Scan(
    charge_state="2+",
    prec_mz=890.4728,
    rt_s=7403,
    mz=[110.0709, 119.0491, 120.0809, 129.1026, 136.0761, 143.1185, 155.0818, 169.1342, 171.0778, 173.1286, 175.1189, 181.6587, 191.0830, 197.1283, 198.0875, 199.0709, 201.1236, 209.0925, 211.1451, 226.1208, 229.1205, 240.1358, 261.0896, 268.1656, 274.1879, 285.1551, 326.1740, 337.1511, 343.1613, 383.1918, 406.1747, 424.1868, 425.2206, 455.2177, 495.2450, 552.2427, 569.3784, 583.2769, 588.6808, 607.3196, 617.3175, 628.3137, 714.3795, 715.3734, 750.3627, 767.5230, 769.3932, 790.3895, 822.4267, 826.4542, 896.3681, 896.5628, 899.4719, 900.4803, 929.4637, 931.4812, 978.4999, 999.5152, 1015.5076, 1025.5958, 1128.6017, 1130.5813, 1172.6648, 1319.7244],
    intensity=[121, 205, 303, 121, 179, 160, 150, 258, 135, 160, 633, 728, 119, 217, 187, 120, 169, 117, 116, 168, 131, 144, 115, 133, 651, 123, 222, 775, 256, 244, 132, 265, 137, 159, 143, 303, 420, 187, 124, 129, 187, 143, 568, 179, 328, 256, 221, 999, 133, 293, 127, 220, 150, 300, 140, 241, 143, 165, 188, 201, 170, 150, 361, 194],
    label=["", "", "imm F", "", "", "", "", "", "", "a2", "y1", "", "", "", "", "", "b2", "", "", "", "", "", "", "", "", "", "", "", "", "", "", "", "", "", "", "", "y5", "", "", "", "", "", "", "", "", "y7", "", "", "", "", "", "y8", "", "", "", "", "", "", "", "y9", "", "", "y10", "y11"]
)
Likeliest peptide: VTMEFFEEVVPLLAR, probability 99%
Chemical formula: C83H130N18O23S
Mass error: +1.9 ppm
Bonds covered: 8 of 14
From protein: Uncharacterized protein Rv2242 (Rv2242, P9WPH5)
Protein positions: 114-128
Organism: Mycobacterium tuberculosis
Measured neutral mass: 1778.931 Da
Stretches of unproven order: V1-T2, M3-E4, P11-A14

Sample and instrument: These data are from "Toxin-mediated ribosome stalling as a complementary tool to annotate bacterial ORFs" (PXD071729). Sample origin: Mycobacterium tuberculosis H37Rv. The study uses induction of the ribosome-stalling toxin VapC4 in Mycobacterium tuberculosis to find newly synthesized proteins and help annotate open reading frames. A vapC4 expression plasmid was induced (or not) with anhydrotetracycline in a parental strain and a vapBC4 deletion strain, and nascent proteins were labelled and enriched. The protease here was trypsin. MS instrument: Orbitrap Eclipse.